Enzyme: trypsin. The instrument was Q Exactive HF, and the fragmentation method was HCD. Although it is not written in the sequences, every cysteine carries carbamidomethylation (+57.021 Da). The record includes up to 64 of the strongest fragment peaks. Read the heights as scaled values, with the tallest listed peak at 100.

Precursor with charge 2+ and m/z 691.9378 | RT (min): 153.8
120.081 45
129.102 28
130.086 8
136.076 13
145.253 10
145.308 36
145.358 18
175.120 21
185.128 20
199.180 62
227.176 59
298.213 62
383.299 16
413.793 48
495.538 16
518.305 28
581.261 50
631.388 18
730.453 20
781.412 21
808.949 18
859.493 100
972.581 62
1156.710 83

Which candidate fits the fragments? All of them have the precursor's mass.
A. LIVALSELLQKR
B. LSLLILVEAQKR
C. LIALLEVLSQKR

C; LIALLEVLSQKR.

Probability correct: 0.99
Interpreted peaks:
ion	m/z
y1	175.12
int. IA	185.13
a2	199.18
b2	227.18
b3	298.21
y4	518.31
y5	631.39
y6	730.45
y7	859.49
y8	972.58
y10	1156.71